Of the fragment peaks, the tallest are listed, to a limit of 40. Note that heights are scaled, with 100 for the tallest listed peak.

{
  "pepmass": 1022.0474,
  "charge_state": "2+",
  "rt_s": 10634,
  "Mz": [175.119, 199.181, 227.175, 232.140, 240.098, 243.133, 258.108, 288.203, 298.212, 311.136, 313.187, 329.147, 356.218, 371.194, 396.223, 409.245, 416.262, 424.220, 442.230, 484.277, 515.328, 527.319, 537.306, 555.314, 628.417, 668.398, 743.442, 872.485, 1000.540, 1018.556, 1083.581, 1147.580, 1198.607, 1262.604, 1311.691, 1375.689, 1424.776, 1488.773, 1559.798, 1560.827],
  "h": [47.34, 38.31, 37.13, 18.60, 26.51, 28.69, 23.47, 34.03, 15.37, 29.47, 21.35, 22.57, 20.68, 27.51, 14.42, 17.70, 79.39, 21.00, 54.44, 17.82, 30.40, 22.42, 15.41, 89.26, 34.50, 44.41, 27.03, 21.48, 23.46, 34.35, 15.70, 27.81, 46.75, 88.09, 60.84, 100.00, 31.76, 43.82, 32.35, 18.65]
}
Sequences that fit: {"ILEQAIIDM[+15.9949]QEDLVQLR": 0.99}
Mods: oxidation on M9
Calculated monoisotopic mass: 2042.0718 Da
Precursor error: +4.1 ppm
Explained intensity: 91%
Cleavages seen: 15 of 16
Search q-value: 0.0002
Precursor neutral mass: 2042.080 Da
Residues whose order the peaks leave open: none
Assignments:
175.119 → y(1)
199.181 → a(2)
227.175 → b(2)
240.098 → internal EQ-H2O
243.133 → internal LE
258.108 → internal EQ
288.203 → y(2)
298.212 → internal AII
311.136 → internal EQA-H2O
313.187 → internal QAI
329.147 → internal EQA
356.218 → b(3)
371.194 → internal LEQ
416.262 → y(3)
442.230 → internal LEQA
484.277 → b(4)
515.328 → y(4)
527.319 → a(5)
537.306 → b(5)-H2O
555.314 → b(5)
628.417 → y(5)
668.398 → b(6)
743.442 → y(6)
872.485 → y(7)
1000.540 → y(8)
1083.581 → y(9)-CH4SO
1147.580 → y(9)
1198.607 → y(10)-CH4SO
1262.604 → y(10)
1311.691 → y(11)-CH4SO
1375.689 → y(11)
1424.776 → y(12)-CH4SO
1488.773 → y(12)
1559.798 → y(13)

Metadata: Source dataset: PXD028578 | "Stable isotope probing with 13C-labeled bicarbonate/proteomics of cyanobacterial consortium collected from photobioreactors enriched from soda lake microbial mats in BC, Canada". The analysed material came from Phormidium sp. OSCR. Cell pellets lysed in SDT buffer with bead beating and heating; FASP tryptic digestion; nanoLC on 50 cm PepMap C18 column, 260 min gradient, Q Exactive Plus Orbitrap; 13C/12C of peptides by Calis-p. The protease used was trypsin. Fragmentation mode: HCD.